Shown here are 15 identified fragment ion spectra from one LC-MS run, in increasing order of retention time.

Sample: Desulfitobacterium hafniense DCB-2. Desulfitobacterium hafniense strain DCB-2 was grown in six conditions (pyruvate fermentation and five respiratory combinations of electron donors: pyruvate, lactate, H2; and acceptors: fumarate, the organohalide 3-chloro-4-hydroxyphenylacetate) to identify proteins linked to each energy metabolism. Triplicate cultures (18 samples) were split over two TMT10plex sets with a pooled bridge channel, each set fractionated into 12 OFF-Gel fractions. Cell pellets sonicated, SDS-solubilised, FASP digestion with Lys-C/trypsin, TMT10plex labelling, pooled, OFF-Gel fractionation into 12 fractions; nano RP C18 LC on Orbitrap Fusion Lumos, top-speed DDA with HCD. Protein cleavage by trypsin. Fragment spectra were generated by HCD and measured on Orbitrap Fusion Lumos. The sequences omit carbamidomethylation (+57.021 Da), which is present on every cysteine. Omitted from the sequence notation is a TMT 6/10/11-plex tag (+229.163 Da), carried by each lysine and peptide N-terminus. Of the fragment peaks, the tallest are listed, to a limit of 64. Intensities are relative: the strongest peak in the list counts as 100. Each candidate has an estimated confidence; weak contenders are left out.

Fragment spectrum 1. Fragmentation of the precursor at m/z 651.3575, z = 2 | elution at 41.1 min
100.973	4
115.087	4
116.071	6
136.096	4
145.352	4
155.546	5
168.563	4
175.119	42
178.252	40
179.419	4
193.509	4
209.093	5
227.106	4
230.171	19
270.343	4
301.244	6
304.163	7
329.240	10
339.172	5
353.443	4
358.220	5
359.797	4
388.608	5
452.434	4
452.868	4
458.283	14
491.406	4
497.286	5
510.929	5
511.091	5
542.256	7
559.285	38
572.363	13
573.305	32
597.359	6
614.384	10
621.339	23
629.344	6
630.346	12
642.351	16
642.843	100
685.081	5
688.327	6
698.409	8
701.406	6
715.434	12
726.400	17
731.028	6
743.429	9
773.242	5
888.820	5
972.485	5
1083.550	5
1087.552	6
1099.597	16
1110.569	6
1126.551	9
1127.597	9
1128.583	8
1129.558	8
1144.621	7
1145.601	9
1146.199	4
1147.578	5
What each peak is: 175.119 [y1 +R], 304.163 [y2 +E], 559.285 [y5 +PGT], 688.327 [y6 +E], 329.240 [b1 +V], 458.283 [b2 +E], 614.384 [b3 +R], 743.429 [b4 +E], 1127.597 [b8], 542.256 [y5-NH3], 597.359 [b3-NH3], 726.400 [b4-NH3], 1110.569 [b8-NH3], 301.244 [a1], 715.434 [a4], 1099.597 [a8], 642.351 [precursor-H2O²⁺], 642.843 [precursor-NH3²⁺], 230.171 [cleaved tag]
Peptide: VEREPGTER
Match confidence: 99%
Protein match: Superfamily I DNA/RNA helicase (Dhaf_0634, B8FV53) | Location: 1007-1015 | Taxon: Desulfitobacterium hafniense

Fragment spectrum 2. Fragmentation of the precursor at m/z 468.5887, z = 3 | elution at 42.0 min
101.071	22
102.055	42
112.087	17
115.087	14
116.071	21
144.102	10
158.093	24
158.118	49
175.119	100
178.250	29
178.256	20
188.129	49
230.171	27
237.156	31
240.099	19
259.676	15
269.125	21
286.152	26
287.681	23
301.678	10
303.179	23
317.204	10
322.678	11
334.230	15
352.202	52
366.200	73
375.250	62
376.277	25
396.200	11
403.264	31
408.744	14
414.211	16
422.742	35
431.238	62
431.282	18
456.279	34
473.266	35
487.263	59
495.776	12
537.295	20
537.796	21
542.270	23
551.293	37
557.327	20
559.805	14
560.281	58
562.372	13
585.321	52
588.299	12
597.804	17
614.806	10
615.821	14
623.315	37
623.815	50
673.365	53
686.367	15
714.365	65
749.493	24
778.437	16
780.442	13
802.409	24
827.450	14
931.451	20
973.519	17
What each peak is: 175.119 [y1 +R], 303.179 [y2 +Q], 431.238 [y3 +Q], 560.281 [y4 +E], 673.365 [y5 +L], 802.409 [y6 +E], 931.451 [y7 +E], 317.204 [b1 +S], 237.156 [b2²⁺ +R], 301.678 [b3²⁺ +E], 366.200 [b4²⁺ +E], 422.742 [b5²⁺ +L], 973.519 [b6 +E], 487.263 [b6²⁺], 551.293 [b7²⁺ +Q], 158.093 [y1-NH3], 286.152 [y2-NH3], 414.211 [y3-NH3], 542.270 [y4-H2O], 456.279 [b2-NH3], 585.321 [b3-NH3], 714.365 [b4-NH3], 827.450 [b5-NH3], 101.071 [immonium Q], 102.055 [immonium E], 112.087 [immonium R-NH3], 230.171 [cleaved tag]
Peptide: SREELEQQR
Match confidence: 99%
Protein match: histidine kinase (Dhaf_3592, B8FQS2) | Location: 351-359 | Taxon: Desulfitobacterium hafniense

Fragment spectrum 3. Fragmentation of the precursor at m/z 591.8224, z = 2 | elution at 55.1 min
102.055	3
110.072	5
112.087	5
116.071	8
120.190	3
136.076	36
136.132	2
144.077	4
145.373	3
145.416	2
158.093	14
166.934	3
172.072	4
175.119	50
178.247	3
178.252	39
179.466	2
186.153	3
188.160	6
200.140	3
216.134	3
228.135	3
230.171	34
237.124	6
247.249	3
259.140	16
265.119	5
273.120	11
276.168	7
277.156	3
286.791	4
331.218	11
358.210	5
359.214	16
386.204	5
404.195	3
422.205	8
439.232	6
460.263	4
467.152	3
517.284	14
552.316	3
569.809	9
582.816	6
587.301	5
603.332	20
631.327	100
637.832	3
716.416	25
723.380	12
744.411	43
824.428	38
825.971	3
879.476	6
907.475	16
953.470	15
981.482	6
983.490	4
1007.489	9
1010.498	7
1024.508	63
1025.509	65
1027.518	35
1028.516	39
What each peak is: 175.119 [y1 +R], 276.168 [y2 +T], 439.232 [y3 +Y], 552.316 [y4 +I], 723.380 [y6 +GN], 824.428 [y7 +T], 359.214 [b1 +E], 460.263 [b2 +T], 517.284 [b3 +G], 631.327 [b4 +N], 744.411 [b5 +I], 907.475 [b6 +Y], 158.093 [y1-NH3], 259.140 [y2-NH3], 422.205 [y3-NH3], 331.218 [a1], 603.332 [a4], 716.416 [a5], 879.476 [a6], 582.816 [precursor-H2O²⁺], 144.077 [GN-CO internal], 172.072 [GN internal], 200.140 [NI-CO internal], 228.135 [NI internal], 237.124 [YT-CO internal], 265.119 [YT internal], 273.120 [TGN internal], 277.156 [IY internal], 386.204 [TGNI internal], 102.055 [immonium E], 112.087 [immonium R-NH3], 136.076 [immonium Y], 230.171 [cleaved tag]
Peptide: ETGNIYTR
Match confidence: 99%
Protein match: O-acetylhomoserine/O-acetylserine sulfhydrylase (Dhaf_1146, B8G0Z0) | Location: 52-59 | Taxon: Desulfitobacterium hafniense

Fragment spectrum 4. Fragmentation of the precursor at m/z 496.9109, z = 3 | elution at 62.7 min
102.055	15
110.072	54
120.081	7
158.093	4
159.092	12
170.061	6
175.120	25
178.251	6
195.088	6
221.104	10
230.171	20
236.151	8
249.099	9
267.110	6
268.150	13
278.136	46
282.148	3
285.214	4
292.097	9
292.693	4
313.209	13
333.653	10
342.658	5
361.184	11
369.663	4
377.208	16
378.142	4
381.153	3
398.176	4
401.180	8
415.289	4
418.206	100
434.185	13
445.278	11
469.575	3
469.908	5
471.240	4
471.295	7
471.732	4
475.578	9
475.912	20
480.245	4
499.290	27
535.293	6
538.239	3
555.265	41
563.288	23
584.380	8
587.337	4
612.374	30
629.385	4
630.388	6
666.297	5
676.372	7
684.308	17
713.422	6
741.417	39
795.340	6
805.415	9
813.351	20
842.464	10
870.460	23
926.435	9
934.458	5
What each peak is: 175.120 [y1 +R], 361.184 [y3 +GE], 418.206 [y4 +G], 555.265 [y5 +H], 278.136 [y5²⁺], 684.308 [y6 +E], 342.658 [y6²⁺], 813.351 [y7 +E], 926.435 [y8 +L], 377.208 [b1 +M[Oxidation]], 563.288 [b2 +W], 676.372 [b3 +L], 805.415 [b4 +E], 934.458 [b5 +E], 158.093 [y1-NH3], 401.180 [y4-NH3], 538.239 [y5-NH3], 666.297 [y6-H2O], 333.653 [y6-H2O²⁺], 795.340 [y7-H2O], 398.176 [y7-H2O²⁺], 499.290 [b2-CH4SO], 612.374 [b3-CH4SO], 741.417 [b4-CH4SO], 870.460 [b5-CH4SO], 535.293 [a2], 475.578 [precursor-CH4SO³⁺], 195.088 [HG internal], 249.099 [EH-H2O internal], 267.110 [EH internal], 381.153 [EHGG internal], 102.055 [immonium E], 110.072 [immonium H], 159.092 [immonium W], 230.171 [cleaved tag]
Peptide: M[Oxidation]WLEEHGGER
Match confidence: 99%
Protein match: 4Fe-4S ferredoxin-type domain-containing protein (Dhaf_4528, B8FWN1) | Location: 630-639 | Taxon: Desulfitobacterium hafniense

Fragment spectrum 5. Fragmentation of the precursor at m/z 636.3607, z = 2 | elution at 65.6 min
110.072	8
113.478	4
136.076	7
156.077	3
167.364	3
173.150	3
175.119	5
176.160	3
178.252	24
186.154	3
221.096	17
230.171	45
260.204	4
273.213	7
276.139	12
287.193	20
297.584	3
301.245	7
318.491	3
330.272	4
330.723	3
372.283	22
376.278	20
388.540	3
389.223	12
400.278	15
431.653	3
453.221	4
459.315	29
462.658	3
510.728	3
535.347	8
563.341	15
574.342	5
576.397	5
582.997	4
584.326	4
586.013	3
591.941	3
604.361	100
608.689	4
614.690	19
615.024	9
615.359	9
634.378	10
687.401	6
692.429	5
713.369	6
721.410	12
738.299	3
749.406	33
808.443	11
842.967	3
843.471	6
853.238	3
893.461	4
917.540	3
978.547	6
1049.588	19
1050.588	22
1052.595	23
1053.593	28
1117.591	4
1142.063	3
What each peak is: 376.278 [y1 +K], 287.193 [b1 +G], 400.278 [b2 +I], 563.341 [b3 +Y], 634.378 [b4 +A], 749.406 [b5 +D], 459.315 [y2-CH4SO], 574.342 [y3-CH4SO], 808.443 [y5-CH4SO], 372.283 [a2], 535.347 [a3], 721.410 [a5], 604.361 [precursor-CH4SO²⁺], 136.076 [immonium Y], 230.171 [cleaved tag]
Peptide: GIYADM[Oxidation]K
Match confidence: 98%
Protein match: Periplasmic binding protein (Dhaf_0343, B8G1N7) | Location: 354-360 | Taxon: Desulfitobacterium hafniense

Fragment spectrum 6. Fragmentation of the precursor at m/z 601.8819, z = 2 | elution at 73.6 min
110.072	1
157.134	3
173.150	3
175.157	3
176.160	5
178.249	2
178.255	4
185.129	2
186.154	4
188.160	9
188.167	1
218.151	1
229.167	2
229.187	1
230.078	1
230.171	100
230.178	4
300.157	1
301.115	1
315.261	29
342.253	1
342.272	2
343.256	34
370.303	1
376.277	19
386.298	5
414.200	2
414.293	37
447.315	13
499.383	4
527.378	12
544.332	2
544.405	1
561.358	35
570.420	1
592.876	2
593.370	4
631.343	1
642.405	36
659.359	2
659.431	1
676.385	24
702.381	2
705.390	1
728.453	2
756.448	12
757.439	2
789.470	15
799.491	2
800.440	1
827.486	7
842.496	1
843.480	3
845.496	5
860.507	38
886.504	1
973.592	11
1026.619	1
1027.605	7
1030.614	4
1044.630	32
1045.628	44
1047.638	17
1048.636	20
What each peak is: 376.277 [y1 +K], 447.315 [y2 +A], 561.358 [y3 +N], 676.385 [y4 +D], 789.470 [y5 +I], 860.507 [y6 +A], 343.256 [b1 +I], 414.293 [b2 +A], 527.378 [b3 +I], 642.405 [b4 +D], 756.448 [b5 +N], 827.486 [b6 +A], 544.332 [y3-NH3], 659.359 [y4-NH3], 842.496 [y6-H2O], 843.480 [y6-NH3], 315.261 [a1], 386.298 [a2], 499.383 [a3], 728.453 [a5], 799.491 [a6], 592.876 [precursor-H2O²⁺], 593.370 [precursor-NH3²⁺], 157.134 [AI-CO internal], 185.129 [AI internal], 230.078 [DN internal], 300.157 [AID internal], 301.115 [DNA internal], 414.200 [AIDN internal], 230.171 [cleaved tag]
Peptide: IAIDNAK
Match confidence: 99%
Protein match: Probable transcriptional regulatory protein Dhaf_3629 (Dhaf_3629, B8FQV9) | Location: 51-57 | Taxon: Desulfitobacterium hafniense

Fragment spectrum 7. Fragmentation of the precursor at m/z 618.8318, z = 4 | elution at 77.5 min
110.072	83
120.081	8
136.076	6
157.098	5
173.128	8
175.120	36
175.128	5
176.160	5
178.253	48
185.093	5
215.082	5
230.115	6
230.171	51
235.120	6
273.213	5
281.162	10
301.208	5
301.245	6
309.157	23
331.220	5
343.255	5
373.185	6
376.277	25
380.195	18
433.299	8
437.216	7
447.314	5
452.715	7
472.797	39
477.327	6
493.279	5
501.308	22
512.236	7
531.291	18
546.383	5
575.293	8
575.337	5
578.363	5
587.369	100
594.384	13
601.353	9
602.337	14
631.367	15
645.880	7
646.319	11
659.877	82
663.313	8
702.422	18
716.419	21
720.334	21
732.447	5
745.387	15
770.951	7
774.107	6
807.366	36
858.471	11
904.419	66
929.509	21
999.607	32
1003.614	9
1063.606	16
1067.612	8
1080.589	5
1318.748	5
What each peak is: 175.120 [y1 +R], 437.216 [y3 +FD], 663.313 [y5 +PE], 720.334 [y6 +G], 807.366 [y7 +S], 904.419 [y8 +P], 452.715 [y8²⁺], 343.255 [b1 +L], 472.797 [b4²⁺ +KED], 501.308 [b5²⁺ +G], 631.367 [b7²⁺ +PY], 1318.748 [b8 +G], 659.877 [b8²⁺], 716.419 [b9²⁺ +L], 512.236 [y9-H2O²⁺], 157.098 [PS-CO internal], 185.093 [PS internal], 235.120 [HP internal], 602.337 [KED internal], 110.072 [immonium H], 120.081 [immonium F], 136.076 [immonium Y], 230.171 [cleaved tag]
Peptide: LKEDGPYGLHPSGPEFDR
Match confidence: 99%
Protein match: AMMECR1 domain protein (Dhaf_2680, B8FW94) | Location: 171-188 | Taxon: Desulfitobacterium hafniense

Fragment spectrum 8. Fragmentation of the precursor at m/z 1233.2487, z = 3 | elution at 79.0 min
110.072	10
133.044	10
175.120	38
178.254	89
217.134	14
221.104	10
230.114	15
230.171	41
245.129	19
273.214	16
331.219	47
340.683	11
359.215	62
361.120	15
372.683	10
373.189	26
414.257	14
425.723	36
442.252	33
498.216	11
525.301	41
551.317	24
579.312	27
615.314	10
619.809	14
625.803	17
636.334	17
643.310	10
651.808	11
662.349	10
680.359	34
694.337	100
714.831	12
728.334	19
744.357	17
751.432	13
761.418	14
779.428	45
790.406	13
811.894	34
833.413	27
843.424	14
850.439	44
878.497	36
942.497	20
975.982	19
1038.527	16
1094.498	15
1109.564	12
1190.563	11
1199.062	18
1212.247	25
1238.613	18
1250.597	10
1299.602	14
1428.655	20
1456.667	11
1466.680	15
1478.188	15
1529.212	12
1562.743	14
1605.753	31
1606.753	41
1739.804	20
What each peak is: 175.120 [y1 +R], 498.216 [y3 +YC], 694.337 [y5 +PV], 850.439 [y6 +R], 425.723 [y6²⁺], 1250.597 [y10], 625.803 [y10²⁺], 811.894 [y13²⁺ +PFQ], 975.982 [y16²⁺ +TQV], 359.215 [b1 +E], 643.310 [b3 +M[Oxidation]H], 744.357 [b4 +T], 372.683 [b4²⁺], 843.424 [b5 +V], 942.497 [b6 +V], 651.808 [b9²⁺ +CAE], 833.413 [y6-NH3], 1605.753 [y13-NH3], 442.252 [b2-CH4SO], 579.312 [b3-CH4SO], 680.359 [b4-CH4SO], 779.428 [b5-CH4SO], 878.497 [b6-CH4SO], 1038.527 [b7-CH4SO], 1109.564 [b8-CH4SO], 1238.613 [b9-CH4SO], 331.219 [a1], 615.314 [a3], 361.120 [CAE internal], 373.189 [PFQ internal], 110.072 [immonium H], 133.044 [immonium C(cam)], 230.171 [cleaved tag], 1606.753 [y13-NH3 iso1]
Peptide: EM[Oxidation]HTVVCAECGVETQVPFQPTSDRPVYCR
Match confidence: 90%
Protein match: Uncharacterized protein (Dhaf_4753, B8FYZ6) | Location: 59-87 | Taxon: Desulfitobacterium hafniense

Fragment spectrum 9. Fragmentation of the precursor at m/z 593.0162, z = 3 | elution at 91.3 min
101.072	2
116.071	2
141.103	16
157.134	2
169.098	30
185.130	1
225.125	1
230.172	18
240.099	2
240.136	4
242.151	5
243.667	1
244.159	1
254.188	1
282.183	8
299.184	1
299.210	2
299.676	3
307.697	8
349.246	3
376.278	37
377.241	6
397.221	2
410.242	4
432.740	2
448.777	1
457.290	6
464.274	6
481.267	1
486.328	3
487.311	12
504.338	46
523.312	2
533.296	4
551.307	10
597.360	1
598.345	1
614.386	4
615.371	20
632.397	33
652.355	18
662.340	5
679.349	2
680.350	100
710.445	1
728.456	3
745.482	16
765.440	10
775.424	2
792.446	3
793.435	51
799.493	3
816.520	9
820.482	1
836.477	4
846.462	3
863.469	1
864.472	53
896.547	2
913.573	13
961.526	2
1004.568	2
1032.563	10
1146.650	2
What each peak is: 376.278 [y1 +K], 504.338 [y2 +Q], 632.397 [y3 +Q], 745.482 [y4 +L], 816.520 [y5 +A], 913.573 [y6 +P], 457.290 [y6²⁺], 377.241 [b1 +F], 464.274 [b2 +S], 551.307 [b3 +S], 680.350 [b4 +E], 793.435 [b5 +I], 864.472 [b6 +A], 961.526 [b7 +P], 1032.563 [b8 +A], 486.328 [y2-H2O], 487.311 [y2-NH3], 244.159 [y2-NH3²⁺], 614.386 [y3-H2O], 615.371 [y3-NH3], 728.456 [y4-NH3], 799.493 [y5-NH3], 896.547 [y6-NH3], 448.777 [y6-NH3²⁺], 533.296 [b3-H2O], 662.340 [b4-H2O], 775.424 [b5-H2O], 846.462 [b6-H2O], 349.246 [a1], 523.312 [a3], 652.355 [a4], 765.440 [a5], 836.477 [a6], 1004.568 [a8], 141.103 [AP-CO internal], 157.134 [IA-CO internal], 169.098 [AP internal], 185.130 [IA internal], 240.136 [APA internal], 242.151 [LQ internal], 282.183 [IAP internal], 410.242 [PALQ internal], 101.072 [immonium Q], 230.172 [cleaved tag]
Peptide: FSSEIAPALQQK
Match confidence: 99%
Protein match: Large ribosomal subunit protein uL5 (rplE, B8G1X8) | Location: 8-19 | Taxon: Desulfitobacterium hafniense

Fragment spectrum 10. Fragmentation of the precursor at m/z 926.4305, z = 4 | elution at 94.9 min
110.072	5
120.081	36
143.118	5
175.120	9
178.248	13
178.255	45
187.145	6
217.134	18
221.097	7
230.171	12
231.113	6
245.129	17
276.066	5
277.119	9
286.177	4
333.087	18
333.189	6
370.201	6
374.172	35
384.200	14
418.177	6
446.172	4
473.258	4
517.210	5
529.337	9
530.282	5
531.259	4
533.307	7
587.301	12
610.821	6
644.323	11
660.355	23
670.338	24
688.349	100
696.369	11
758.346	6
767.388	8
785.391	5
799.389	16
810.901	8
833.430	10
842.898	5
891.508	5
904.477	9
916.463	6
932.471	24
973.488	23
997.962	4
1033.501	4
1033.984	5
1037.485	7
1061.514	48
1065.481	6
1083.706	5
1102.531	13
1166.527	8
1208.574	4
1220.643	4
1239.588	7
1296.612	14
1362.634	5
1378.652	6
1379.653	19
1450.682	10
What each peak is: 175.120 [y1 +R], 333.189 [y3 +AS], 533.307 [y5 +SL], 696.369 [y6 +Y], 833.430 [y7 +H], 1037.485 [y9 +GM[Oxidation]], 1166.527 [y10 +E], 473.258 [b2 +EN], 530.282 [b3 +G], 587.301 [b4 +G], 688.349 [b5 +T], 932.471 [b7 +PF], 1061.514 [b8 +E], 1208.574 [b9 +F], 916.463 [y8-CH4SO], 973.488 [y9-CH4SO], 1102.531 [y10-CH4SO], 1239.588 [y11-CH4SO], 1296.612 [y12-CH4SO], 670.338 [b5-H2O], 767.388 [b6-H2O], 1378.652 [b11-H2O], 660.355 [a5], 904.477 [a7], 217.134 [PF-CO internal], 245.129 [PF internal], 276.066 [CD internal], 277.119 [FE internal], 286.177 [TIA internal], 333.087 [CDG internal], 374.172 [PFE internal], 446.172 [AVCD internal], 110.072 [immonium H], 120.081 [immonium F], 230.171 [cleaved tag]
Peptide: ENGGTPFEFSTIAVCDGIAM[Oxidation]GHEGM[Oxidation]HYSLASR
Match confidence: 90%
Protein match: Dihydroxy-acid dehydratase (ilvD, B8FU95) | Location: 63-94 | Taxon: Desulfitobacterium hafniense

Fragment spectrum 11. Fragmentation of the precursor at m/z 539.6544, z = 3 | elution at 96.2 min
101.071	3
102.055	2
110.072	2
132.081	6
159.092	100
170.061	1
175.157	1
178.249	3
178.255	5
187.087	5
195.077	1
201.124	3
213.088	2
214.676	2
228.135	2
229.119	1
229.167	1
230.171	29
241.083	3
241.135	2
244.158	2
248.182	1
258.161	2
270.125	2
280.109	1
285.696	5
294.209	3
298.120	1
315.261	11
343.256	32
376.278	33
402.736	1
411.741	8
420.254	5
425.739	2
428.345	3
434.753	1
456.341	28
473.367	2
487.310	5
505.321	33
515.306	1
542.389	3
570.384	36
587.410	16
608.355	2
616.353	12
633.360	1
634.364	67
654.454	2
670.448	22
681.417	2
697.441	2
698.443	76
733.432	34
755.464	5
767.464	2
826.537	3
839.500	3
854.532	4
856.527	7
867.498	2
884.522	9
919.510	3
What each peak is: 376.278 [y1 +K], 505.321 [y2 +E], 634.364 [y3 +E], 733.432 [y4 +V], 919.510 [y5 +W], 343.256 [b1 +I], 456.341 [b2 +I], 570.384 [b3 +N], 698.443 [b4 +Q], 884.522 [b5 +W], 487.310 [y2-H2O], 244.158 [y2-H2O²⁺], 616.353 [y3-H2O], 681.417 [b4-NH3], 867.498 [b5-NH3], 315.261 [a1], 428.345 [a2], 542.389 [a3], 670.448 [a4], 856.527 [a5], 201.124 [VE-CO internal], 228.135 [IN internal], 229.119 [VE internal], 101.071 [immonium Q], 102.055 [immonium E], 159.092 [immonium W], 230.171 [cleaved tag]
Peptide: IINQWVEEK
Match confidence: 99%
Protein match: Proteinase inhibitor I4 serpin (Dhaf_0296, B8G0U4) | Location: 180-188 | Taxon: Desulfitobacterium hafniense

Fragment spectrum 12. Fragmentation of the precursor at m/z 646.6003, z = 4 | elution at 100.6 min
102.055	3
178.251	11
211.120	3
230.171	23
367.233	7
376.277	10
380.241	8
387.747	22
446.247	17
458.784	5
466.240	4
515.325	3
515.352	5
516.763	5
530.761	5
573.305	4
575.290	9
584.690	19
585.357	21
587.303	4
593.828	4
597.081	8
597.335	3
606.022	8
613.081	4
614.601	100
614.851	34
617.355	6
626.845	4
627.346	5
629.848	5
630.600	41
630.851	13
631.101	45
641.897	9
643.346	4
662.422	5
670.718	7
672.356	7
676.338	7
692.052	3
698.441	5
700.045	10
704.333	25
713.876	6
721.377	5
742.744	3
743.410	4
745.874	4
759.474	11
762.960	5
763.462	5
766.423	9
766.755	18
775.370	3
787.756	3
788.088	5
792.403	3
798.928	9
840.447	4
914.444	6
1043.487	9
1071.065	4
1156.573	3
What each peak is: 376.277 [y1 +K], 446.247 [b2 +TD], 575.290 [b3 +E], 704.333 [b4 +E], 775.370 [b5 +A], 466.240 [b6²⁺ +R], 530.761 [b7²⁺ +E], 587.303 [b8²⁺ +L], 672.356 [b10²⁺ +LG], 745.874 [b11²⁺ +M[Oxidation]], 515.352 [y2-NH3], 662.422 [y3-NH3], 759.474 [y4-NH3], 380.241 [y4-NH3²⁺], 914.444 [b6-NH3], 1043.487 [b7-NH3], 1156.573 [b8-NH3], 676.338 [a4], 630.600 [precursor-CH4SO⁴⁺], 102.055 [immonium E], 230.171 [cleaved tag], 630.851 [precursor-CH4SO⁴⁺ iso1]
Peptide: TDEEARELLGM[Oxidation]LGM[Oxidation]PFRK
Match confidence: 99%
Protein match: Large ribosomal subunit protein uL5 (rplE, B8G1X8) | Location: 162-179 | Taxon: Desulfitobacterium hafniense

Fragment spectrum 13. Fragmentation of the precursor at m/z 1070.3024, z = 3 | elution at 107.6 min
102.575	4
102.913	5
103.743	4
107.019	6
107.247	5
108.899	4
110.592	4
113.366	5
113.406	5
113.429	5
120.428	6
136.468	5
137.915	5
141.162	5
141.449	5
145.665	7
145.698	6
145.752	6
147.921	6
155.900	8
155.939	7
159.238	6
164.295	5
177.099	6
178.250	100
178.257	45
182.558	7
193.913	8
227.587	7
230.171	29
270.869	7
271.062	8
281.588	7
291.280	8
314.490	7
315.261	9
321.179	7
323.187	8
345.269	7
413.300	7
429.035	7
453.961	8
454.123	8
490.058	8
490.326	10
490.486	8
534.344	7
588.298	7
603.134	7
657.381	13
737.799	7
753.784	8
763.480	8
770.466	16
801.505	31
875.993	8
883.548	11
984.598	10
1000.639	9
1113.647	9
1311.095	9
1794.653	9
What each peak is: 534.344 [y3 +GTK], 801.505 [y6 +PGI], 657.381 [b4], 770.466 [b5 +L], 883.548 [b6 +L], 984.598 [b7 +T], 315.261 [a1], 230.171 [cleaved tag]
Peptide: LANELLTPSGGEILIDGQKPGIGTK
Match confidence: 90%
Protein match: ABC transporter related (Dhaf_2548, B8FV66) | Location: 49-73 | Taxon: Desulfitobacterium hafniense

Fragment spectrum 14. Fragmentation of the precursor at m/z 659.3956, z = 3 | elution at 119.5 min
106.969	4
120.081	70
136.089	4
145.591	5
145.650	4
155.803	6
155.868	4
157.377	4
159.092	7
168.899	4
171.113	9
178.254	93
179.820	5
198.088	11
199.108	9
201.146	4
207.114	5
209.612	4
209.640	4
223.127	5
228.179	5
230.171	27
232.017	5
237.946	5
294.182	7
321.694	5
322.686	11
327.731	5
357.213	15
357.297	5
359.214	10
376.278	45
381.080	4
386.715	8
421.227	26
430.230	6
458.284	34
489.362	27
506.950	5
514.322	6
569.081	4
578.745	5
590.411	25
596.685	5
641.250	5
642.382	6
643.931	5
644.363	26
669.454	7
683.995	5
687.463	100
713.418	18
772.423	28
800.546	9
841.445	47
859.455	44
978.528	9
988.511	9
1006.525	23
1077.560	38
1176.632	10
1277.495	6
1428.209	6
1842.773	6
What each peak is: 376.278 [y1 +K], 489.362 [y2 +I], 590.411 [y3 +T], 687.463 [y4 +P], 800.546 [y5 +L], 359.214 [b1 +E], 458.284 [b2 +V], 644.363 [b3 +W], 772.423 [b4 +Q], 859.455 [b5 +S], 1006.525 [b6 +F], 1077.560 [b7 +A], 1176.632 [b8 +V], 669.454 [y4-H2O], 841.445 [b5-H2O], 988.511 [b6-H2O], 978.528 [a6], 171.113 [AV internal], 199.108 [PT internal], 120.081 [immonium F], 159.092 [immonium W], 230.171 [cleaved tag]
Peptide: EVWQSFAVLPTIK
Match confidence: 99%
Protein match: GMP synthase [glutamine-hydrolyzing] (guaA, B8FNW7) | Location: 428-440 | Taxon: Desulfitobacterium hafniense

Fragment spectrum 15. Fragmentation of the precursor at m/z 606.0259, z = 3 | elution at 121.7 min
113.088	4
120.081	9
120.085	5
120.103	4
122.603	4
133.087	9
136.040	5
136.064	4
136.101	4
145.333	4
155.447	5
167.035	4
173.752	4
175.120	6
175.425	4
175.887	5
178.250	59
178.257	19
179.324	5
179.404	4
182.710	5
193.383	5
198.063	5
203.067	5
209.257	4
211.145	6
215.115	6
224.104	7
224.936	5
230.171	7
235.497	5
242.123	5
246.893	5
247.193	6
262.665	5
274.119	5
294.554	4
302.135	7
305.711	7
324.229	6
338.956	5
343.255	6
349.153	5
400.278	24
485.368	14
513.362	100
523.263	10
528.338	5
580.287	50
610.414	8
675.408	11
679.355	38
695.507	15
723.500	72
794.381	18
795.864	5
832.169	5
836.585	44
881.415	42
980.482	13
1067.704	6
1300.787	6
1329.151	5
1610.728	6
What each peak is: 175.120 [y1 +R], 523.263 [y5], 580.287 [y6 +G], 679.355 [y7 +V], 794.381 [y8 +D], 881.415 [y9 +S], 980.482 [y10 +V], 343.255 [b1 +L], 400.278 [b2 +G], 513.362 [b3 +I], 610.414 [b4 +P], 723.500 [b5 +L], 836.585 [b6 +L], 215.115 [y2-NH3], 485.368 [a3], 695.507 [a5], 203.067 [SD internal], 211.145 [IP internal], 302.135 [VSD internal], 324.229 [IPL internal], 349.153 [GGSF internal], 120.081 [immonium F], 230.171 [cleaved tag]
Peptide: LGIPLLVSDVGGSFGR
Match confidence: 99%
Protein match: Probable chemoreceptor glutamine deamidase CheD (cheD, B8FTP6) | Location: 122-137 | Taxon: Desulfitobacterium hafniense